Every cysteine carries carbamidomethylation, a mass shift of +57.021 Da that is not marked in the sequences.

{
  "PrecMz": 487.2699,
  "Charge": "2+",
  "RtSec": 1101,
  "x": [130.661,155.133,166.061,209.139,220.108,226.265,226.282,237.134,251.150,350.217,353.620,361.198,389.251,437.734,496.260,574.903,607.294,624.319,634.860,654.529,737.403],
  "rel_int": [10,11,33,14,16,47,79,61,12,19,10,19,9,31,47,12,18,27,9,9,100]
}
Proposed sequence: VHLQPHSR
Est. probability: 0.99
Calculated monoisotopic mass: 972.5253 Da | Error: -0.1 ppm | Matched intensity: 55% | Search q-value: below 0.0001 | Protein: Uncharacterized protein (CHLRE_07g350350v5, A8IU61) | Protein's organism: Chlamydomonas reinhardtii | Neutral mass: 972.525 Da | Residues the ladder does not order: P5-R8
Explained peaks: 496.260 is y4 | 624.319 is y5 | 737.403 is y6 | 437.734 is y7(2+) | 237.134 is b2 | 350.217 is b3 | 607.294 is y5-NH3 | 209.139 is a2 | 251.150 is internal HL

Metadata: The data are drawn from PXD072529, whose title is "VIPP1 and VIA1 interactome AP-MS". Species listed for the study: Synechocystis sp. PCC 6803 and Chlamydomonas reinhardtii. The sample: extract: co-immunoprecipitation eluate, in-gel trypsin digest. Digest: trypsin. Fragmentation technique: HCD.